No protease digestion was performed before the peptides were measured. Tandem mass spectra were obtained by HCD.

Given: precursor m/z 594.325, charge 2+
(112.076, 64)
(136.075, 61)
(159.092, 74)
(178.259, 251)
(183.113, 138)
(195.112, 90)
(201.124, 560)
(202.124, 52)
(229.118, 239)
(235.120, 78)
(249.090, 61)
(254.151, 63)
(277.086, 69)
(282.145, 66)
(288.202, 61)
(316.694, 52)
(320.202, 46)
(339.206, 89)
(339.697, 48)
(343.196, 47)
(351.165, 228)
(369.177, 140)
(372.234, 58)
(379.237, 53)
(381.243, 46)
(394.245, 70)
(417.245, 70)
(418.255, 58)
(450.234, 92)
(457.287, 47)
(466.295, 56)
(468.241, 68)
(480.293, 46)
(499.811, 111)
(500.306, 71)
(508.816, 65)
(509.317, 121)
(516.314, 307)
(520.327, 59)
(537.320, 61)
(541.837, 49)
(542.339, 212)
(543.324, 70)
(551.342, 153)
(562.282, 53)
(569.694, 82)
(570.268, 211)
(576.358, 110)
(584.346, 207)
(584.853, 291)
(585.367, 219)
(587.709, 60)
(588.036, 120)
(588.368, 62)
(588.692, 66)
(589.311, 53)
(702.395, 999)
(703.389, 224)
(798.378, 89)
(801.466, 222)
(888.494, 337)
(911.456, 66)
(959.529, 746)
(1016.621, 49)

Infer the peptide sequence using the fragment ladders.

The 2+ precursor ion, m/z 594.325, has neutral mass 1186.635 Da.

y series from the C-terminal end, starting value H2O + H+ (19.018):
y2 288.202: +269.184 = perhaps L/I + R (order unknown)
y3 417.245: +129.043 = E
y4 516.314: +99.069 = V
y5 702.395: +186.081 = W
y6 801.466: +99.071 = V
y7 888.494: +87.028 = S
y8 959.529: +71.035 = A
Subtract the last y ion from the whole peptide (MH+): 228.11 = perhaps D + L/I, or E + V (order unknown)

Sequence with mass gaps: (228.11 Da)ASVWVE(269.184 Da).

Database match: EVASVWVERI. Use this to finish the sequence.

228.11 = EV (calculated 228.111)
269.184 = RI (calculated 269.185)
Peptide mass: 1186.635 Da (calculated).

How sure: 99%
Labelled peaks:
m/z 288.202: y2
m/z 417.245: y3
m/z 516.314: y4
m/z 702.395: y5
m/z 801.466: y6
m/z 888.494: y7
m/z 959.529: y8
m/z 229.118: b2
m/z 282.145: b3-H2O
m/z 369.177: b4-H2O
m/z 468.241: b5-H2O
m/z 201.124: a2
m/z 159.092: imm. W